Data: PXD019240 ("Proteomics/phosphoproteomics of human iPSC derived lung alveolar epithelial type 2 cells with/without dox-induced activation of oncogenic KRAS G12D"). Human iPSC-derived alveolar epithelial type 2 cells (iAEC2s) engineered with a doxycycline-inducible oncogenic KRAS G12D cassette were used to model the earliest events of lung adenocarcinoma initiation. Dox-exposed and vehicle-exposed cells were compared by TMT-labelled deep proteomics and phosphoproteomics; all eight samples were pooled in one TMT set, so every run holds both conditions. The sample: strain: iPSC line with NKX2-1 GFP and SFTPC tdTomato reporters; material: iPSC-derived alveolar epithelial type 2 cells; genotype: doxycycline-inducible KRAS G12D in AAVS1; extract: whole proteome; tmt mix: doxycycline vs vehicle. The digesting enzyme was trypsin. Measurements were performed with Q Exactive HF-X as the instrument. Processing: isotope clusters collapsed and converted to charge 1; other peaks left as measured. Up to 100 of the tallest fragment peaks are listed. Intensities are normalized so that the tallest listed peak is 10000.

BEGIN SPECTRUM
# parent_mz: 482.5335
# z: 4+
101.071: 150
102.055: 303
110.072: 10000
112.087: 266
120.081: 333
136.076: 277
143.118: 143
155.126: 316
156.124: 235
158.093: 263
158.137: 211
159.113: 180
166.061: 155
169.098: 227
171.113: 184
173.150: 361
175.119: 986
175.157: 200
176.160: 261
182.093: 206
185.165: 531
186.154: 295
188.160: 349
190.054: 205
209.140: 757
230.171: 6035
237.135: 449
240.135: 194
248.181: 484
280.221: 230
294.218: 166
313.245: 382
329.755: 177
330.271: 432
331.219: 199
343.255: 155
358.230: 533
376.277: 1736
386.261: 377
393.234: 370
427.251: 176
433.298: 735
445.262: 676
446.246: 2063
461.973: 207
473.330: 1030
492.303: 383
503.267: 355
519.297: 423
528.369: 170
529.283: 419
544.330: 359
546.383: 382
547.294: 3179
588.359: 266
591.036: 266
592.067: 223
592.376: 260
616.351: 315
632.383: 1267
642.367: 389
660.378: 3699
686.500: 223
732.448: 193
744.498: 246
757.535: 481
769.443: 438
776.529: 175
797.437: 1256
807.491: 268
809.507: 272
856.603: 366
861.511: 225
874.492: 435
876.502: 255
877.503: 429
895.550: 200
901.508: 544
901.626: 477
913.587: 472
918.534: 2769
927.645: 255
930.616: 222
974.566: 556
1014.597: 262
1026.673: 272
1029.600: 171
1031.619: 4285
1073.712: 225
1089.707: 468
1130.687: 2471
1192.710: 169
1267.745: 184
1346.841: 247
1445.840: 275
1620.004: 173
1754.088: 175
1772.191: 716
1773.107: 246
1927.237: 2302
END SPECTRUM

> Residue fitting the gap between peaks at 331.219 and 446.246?
The separation is 115.027, consistent with aspartate (D) at residue mass 115.027.

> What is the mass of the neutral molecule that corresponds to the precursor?
1926.105 Da, i.e. (m/z − 1.00728) × 4.

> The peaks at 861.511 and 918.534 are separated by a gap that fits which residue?
They sit 57.023 apart, and that matches glycine (G) (residue mass 57.021).

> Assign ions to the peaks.
175.119 is y1 +R, 861.511 is y6, 918.534 is y7 +G, 1031.619 is y8 +I, 1130.687 is y9 +V, 1267.745 is y10 +H, 331.219 is b1 +(+229.16)-T, 446.246 is b2 +D, 547.294 is b3 +T, 660.378 is b4 +L, 797.437 is b5 +H, 158.093 is y1-NH3, 901.508 is y7-NH3, 1014.597 is y8-NH3, 529.283 is b3-H2O, 642.367 is b4-H2O, 519.297 is a3, 632.383 is a4, 769.443 is a5, 143.118 is int. IG-CO, 171.113 is int. IG, 209.140 is int. HV-CO, 237.135 is int. HV, 110.072 is H immonium, 112.087 is R-NH3 immonium, 230.171 is cleaved tag

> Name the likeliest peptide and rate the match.
(+229.16)-TDTLHVIGGTNK(+229.16)GR 0.99

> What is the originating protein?
WD repeat-containing protein 89 (WDR89, Q96FK6), residues 286 to 299.

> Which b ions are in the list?
b1, b2, b3, b4 and b5.

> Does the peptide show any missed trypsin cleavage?
1: after K12.

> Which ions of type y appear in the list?
y1, y6, y7, y8, y9 and y10.